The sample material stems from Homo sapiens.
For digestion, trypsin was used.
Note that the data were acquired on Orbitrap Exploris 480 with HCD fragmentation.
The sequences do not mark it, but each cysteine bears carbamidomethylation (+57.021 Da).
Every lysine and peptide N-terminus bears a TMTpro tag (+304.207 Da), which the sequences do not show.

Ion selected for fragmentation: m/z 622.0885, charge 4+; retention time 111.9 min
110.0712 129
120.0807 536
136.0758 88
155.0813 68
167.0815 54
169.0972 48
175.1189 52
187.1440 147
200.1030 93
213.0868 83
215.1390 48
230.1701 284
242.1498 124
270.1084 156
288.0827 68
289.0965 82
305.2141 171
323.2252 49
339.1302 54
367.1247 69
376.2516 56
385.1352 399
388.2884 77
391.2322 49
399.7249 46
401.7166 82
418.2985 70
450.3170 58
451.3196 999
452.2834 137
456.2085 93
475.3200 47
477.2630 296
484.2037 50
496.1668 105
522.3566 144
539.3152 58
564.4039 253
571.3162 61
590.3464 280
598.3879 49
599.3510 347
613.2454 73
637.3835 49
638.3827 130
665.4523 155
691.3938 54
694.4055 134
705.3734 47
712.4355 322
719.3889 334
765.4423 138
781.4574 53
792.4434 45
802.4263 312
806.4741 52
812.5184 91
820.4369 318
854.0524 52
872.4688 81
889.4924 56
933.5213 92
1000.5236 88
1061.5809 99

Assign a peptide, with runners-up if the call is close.
#1 GDLETLQPGDDVEFTIK (confidence 99%)

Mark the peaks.
451.3196 = y1, 564.4039 = y2, 665.4523 = y3, 812.5184 = y4, 477.2630 = b2, 590.3464 = b3, 719.3889 = b4, 820.4369 = b5, 933.5213 = b6, 1061.5809 = b7, 802.4263 = b5-H2O, 691.3938 = a4, 792.4434 = a5, 155.0813 = internal PG, 187.1440 = internal TL-CO, 215.1390 = internal TL, 242.1498 = internal LQ, 270.1084 = internal PGD, 288.0827 = internal GDD, 385.1352 = internal PGDD, 484.2037 = internal PGDDV, 613.2454 = internal PGDDVE, 120.0807 = immonium F, 305.2141 = whole tag

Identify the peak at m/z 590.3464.
The ion b3 gives the peak at m/z 590.3464; it corresponds to the first 3 residues (GDL), charge 1+.